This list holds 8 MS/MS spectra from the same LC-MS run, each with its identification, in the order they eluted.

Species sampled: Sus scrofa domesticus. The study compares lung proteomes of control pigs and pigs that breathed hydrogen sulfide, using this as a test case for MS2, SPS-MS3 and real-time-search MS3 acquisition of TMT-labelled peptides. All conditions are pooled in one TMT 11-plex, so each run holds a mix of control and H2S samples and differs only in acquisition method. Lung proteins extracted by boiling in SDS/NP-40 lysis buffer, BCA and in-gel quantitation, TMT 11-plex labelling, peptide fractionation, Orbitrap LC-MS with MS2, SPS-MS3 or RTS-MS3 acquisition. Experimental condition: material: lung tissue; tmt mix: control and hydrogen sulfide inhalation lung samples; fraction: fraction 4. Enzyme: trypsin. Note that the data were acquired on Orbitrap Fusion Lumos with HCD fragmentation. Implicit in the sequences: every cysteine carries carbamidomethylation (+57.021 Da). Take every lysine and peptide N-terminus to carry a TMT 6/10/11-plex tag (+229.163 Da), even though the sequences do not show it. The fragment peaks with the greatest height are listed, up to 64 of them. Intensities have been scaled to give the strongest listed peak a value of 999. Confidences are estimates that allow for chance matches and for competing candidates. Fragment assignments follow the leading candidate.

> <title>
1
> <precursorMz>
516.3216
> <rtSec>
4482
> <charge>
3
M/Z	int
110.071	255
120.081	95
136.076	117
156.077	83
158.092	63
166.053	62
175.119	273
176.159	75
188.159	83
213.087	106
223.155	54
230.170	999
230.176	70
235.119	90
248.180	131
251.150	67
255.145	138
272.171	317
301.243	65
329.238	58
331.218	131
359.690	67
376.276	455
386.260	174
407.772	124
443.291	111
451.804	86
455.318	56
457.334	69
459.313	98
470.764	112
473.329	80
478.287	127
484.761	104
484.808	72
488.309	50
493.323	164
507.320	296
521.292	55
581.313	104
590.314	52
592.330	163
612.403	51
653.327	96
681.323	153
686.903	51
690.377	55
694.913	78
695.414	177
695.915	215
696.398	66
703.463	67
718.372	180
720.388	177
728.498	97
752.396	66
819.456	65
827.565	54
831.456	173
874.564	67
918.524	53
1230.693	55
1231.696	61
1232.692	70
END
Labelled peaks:
y1 +R: 175.119
y2 +P: 272.171
y4 +VK: 728.498
y5 +V: 827.565
b1 +T: 331.218
b2 +F: 478.287
b3 +N: 592.330
b4 +Q: 720.388
b5 +V: 819.456
b6 +V: 918.524
y1-NH3: 158.092
y2-NH3: 255.145
y3-NH3: 612.403
immonium F: 120.081
whole tag: 230.170
Peptide candidates:
  TFNQVVKPR [99%]
Mass error: +2.1 ppm

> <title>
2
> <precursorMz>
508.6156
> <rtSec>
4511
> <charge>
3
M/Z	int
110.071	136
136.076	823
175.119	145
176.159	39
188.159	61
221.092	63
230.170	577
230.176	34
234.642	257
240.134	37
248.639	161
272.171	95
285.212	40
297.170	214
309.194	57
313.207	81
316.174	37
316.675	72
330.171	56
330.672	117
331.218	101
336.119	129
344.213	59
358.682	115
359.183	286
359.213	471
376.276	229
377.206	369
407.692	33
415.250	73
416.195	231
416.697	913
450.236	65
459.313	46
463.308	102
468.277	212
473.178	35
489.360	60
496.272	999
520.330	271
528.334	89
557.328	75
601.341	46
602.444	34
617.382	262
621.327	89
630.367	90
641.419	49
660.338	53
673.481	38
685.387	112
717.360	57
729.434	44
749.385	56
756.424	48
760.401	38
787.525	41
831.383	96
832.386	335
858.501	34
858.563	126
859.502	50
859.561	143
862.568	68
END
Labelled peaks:
y1 +K: 376.276
y2 +S: 463.308
y3 +G: 520.330
y4 +P: 617.382
y4²⁺: 309.194
b1 +M[Oxidation]: 377.206
b3 +PF: 621.327
b4 +Q: 749.385
b3-CH4SO: 557.328
b4-CH4SO: 685.387
b5-CH4SO: 756.424
whole tag: 230.170
Peptide candidates:
  M[Oxidation]PFQASPGSK [90%]
Mass error: +2.0 ppm

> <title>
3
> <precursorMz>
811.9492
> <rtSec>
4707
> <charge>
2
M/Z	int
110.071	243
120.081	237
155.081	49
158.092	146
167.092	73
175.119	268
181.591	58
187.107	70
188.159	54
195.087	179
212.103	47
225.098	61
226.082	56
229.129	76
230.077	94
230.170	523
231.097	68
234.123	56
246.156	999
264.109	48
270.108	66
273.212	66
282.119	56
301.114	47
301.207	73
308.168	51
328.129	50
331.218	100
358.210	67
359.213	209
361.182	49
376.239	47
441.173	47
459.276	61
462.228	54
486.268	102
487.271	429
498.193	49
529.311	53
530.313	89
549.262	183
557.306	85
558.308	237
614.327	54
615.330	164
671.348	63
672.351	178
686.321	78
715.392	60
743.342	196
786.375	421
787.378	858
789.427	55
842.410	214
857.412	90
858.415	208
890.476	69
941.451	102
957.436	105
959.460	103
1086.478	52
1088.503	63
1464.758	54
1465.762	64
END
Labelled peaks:
y1 +R: 175.119
b1 +A: 301.207
b6: 789.427
b7 +T: 890.476
y1-NH3: 158.092
y7-H2O²⁺: 358.210
a1: 273.212
whole tag: 230.170
Peptide candidates:
  ATTGTQTLLSSGTR [85%]
  EGAAGPGGPRAAVQR [10%]
More than one sequence is compatible with the scan.
Mass error: +0.0 ppm
Likely co-fragmented peptide: EQAGGDATENFEDVGHSTDAR (3+, m/z 812.37): y2 246.156, y3 361.182, y4 462.228, b2 487.271, y5 549.262, b3 558.308, b4 615.330, b5 672.351, y6 686.321, y7 743.342, b6 787.378, y8 842.410, b7 858.415, y9 957.436, b8 959.460, y10 1086.478, b9 1088.503

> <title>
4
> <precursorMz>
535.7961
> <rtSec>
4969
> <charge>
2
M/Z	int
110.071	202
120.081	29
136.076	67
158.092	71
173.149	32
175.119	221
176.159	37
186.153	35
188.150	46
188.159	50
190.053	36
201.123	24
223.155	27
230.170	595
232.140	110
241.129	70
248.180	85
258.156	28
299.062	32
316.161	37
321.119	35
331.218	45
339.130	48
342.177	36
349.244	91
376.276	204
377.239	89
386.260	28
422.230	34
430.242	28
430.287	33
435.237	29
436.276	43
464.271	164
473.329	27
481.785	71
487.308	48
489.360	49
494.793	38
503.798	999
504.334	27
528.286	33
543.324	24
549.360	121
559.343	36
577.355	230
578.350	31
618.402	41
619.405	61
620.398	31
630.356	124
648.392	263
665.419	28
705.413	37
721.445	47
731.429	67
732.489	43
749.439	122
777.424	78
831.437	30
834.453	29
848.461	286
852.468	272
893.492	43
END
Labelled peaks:
y1 +R: 175.119
b1 +F: 377.239
b2 +S: 464.271
b3 +L: 577.355
b4 +A: 648.392
b5 +T: 749.439
y1-NH3: 158.092
y2-CH4SO: 258.156
y4-CH4SO: 430.242
y5-CH4SO: 543.324
y6-CH4SO: 630.356
b3-H2O: 559.343
b5-H2O: 731.429
a1: 349.244
a2: 436.276
a3: 549.360
a4: 620.398
a5: 721.445
precursor-CH4SO²⁺: 503.798
immonium F: 120.081
whole tag: 230.170
Peptide candidates:
  FSLATM[Oxidation]R [99%]
Mass error: -1.5 ppm

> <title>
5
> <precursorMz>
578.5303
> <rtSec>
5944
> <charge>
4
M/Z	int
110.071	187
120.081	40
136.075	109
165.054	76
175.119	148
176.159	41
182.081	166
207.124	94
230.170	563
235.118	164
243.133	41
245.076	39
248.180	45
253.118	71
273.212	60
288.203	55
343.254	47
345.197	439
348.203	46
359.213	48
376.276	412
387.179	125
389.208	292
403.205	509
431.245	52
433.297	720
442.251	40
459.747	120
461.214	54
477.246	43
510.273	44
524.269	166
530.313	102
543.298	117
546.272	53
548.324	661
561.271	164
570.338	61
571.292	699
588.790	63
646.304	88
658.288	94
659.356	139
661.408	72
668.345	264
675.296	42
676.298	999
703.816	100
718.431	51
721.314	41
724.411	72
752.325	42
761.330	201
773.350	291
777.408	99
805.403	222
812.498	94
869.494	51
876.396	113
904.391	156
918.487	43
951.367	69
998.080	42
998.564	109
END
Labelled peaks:
y1 +K: 376.276
y2 +G: 433.297
y3 +D: 548.324
y4 +L: 661.408
b1 +D: 345.197
b2 +P: 442.251
b3 +E: 571.292
b4 +P: 668.345
b5 +H: 805.403
b5²⁺: 403.205
b6 +L: 918.487
b6²⁺: 459.747
b7²⁺ +E: 524.269
b8²⁺ +E: 588.790
b9²⁺ +D: 646.304
b10²⁺ +D: 703.816
b11²⁺ +D: 761.330
y3-H2O: 530.313
b11-H2O²⁺: 752.325
a3: 543.298
a5: 777.408
int PH-CO: 207.124
int PH: 235.118
int LE: 243.133
int ED: 245.076
int PHL: 348.203
int PEPH: 461.214
int EPHL: 477.246
int PHLEED: 721.314
immonium H: 110.071
whole tag: 230.170
Peptide candidates:
  DPEPHLEEDDDELDGK [99%]
Mass error: +0.7 ppm

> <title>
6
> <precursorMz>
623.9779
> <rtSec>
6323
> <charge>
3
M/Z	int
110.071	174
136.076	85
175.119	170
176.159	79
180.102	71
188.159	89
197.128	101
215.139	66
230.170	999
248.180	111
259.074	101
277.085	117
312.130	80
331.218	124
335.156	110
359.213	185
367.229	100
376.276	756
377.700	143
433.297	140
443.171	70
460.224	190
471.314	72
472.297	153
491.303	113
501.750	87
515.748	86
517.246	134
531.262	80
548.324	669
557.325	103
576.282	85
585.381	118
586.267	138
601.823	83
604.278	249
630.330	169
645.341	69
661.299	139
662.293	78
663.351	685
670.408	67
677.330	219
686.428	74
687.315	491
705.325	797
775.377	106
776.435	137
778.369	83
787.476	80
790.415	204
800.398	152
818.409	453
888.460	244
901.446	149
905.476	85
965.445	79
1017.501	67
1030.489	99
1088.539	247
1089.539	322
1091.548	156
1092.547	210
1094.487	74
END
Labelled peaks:
y1 +K: 376.276
y2 +D: 491.303
y3 +G: 548.324
y4 +D: 663.351
y5 +I: 776.435
y6 +E: 905.476
b2 +DD: 460.224
b3 +G: 517.246
b4 +S: 604.278
b5 +T: 705.325
b6 +L: 818.409
b7 +M[Oxidation]: 965.445
b8 +E: 1094.487
y4-H2O: 645.341
y6-NH3: 888.460
b4-H2O: 586.267
b5-H2O: 687.315
b6-H2O: 800.398
b7-CH4SO: 901.446
b8-CH4SO: 1030.489
a4: 576.282
a5: 677.330
a6: 790.415
int TL-H2O: 197.128
int TL: 215.139
int M[Oxidation]E-H2O: 259.074
int M[Oxidation]E: 277.085
whole tag: 230.170
Peptide candidates:
  DDGSTLM[Oxidation]EIDGDK [99%]
Mass error: +2.1 ppm

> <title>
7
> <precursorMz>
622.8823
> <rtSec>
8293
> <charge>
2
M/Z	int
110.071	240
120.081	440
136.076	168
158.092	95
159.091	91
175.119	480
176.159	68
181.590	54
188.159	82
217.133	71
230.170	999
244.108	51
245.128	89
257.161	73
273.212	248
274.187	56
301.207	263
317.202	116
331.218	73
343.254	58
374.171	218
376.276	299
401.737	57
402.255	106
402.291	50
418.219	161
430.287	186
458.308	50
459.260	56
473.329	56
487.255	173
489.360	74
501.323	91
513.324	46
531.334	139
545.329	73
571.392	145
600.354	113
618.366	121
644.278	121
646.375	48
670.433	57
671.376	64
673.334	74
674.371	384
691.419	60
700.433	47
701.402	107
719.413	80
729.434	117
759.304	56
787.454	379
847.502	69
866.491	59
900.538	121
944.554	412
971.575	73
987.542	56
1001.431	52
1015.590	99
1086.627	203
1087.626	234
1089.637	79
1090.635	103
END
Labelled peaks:
y1 +R: 175.119
y2 +V: 274.187
y4 +LA: 458.308
y5 +L: 571.392
y6 +E: 700.433
y7 +F: 847.502
y8 +P: 944.554
b1 +A: 301.207
b3 +PF: 545.329
b4 +E: 674.371
b5 +L: 787.454
b6 +L: 900.538
b7 +A: 971.575
y1-NH3: 158.092
y2-NH3: 257.161
a1: 273.212
a4: 646.375
int PFE: 374.171
int PFEL: 487.255
int PFELLA: 671.376
immonium F: 120.081
whole tag: 230.170
Peptide candidates:
  APFELLAVR [99%]
Mass error: +0.7 ppm

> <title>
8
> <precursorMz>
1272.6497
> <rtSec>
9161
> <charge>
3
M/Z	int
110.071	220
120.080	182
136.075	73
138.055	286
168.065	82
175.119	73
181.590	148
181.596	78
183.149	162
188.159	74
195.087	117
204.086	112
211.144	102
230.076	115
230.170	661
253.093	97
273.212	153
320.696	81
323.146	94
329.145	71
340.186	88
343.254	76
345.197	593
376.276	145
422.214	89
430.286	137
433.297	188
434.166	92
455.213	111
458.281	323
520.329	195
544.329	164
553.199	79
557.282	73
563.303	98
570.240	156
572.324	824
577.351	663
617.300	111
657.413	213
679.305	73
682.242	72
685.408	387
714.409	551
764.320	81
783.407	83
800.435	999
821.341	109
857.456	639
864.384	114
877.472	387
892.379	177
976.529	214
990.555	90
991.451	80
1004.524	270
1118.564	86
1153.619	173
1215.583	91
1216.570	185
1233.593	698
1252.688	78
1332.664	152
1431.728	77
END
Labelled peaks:
y1 +K: 376.276
y2 +G: 433.297
y3 +S: 520.329
y4 +G: 577.351
y5 +H: 714.409
y6 +Y: 877.472
y7 +I: 990.555
y8 +Y: 1153.619
y9 +V: 1252.688
b1 +D: 345.197
b2 +L: 458.281
b3 +N: 572.324
b4 +L: 685.408
b5 +D: 800.435
b6 +G: 857.456
b7 +F: 1004.524
b8 +N: 1118.564
b9 +D: 1233.593
b10 +V: 1332.664
b11 +V: 1431.728
b5-NH3: 783.407
b9-H2O: 1215.583
b9-NH3: 1216.570
a2: 430.286
a3: 544.329
a4: 657.413
a7: 976.529
int PL-CO: 183.149
int HG: 195.087
int PL: 211.144
int ND: 230.076
int DH: 253.093
int HGGA: 323.146
int NDV: 329.145
int PLE: 340.186
int DGFN: 434.166
int PLED: 455.213
int PLEDD: 570.240
immonium H: 110.071
immonium F: 120.080
immonium Y: 136.075
whole tag: 230.170
Peptide candidates:
  DLNLDGFNDVVIGAPLEDDHGGAVYIYHGSGK [99%]
Mass error: +1.7 ppm